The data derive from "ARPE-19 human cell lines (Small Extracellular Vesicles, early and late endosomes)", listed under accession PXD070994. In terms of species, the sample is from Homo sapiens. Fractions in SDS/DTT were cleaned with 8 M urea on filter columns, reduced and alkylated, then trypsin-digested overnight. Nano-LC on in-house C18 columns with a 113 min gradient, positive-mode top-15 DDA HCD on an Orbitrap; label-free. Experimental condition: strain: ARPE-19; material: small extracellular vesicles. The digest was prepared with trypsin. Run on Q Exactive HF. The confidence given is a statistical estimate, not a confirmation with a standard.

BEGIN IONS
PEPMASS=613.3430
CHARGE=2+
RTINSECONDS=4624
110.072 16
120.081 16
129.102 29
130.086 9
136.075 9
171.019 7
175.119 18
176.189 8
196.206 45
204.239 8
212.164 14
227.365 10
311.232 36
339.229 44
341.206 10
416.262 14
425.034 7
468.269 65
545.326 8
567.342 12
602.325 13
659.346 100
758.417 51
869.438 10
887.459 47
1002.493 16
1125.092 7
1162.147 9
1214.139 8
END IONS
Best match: (pyro)-QSAILYVHRR, probability 80%
Measured neutral mass: 1224.671 Da
Fragment matches:
110.072	immonium H
136.075	immonium Y
175.119	y1
567.342	y4
659.346	b6
758.417	b7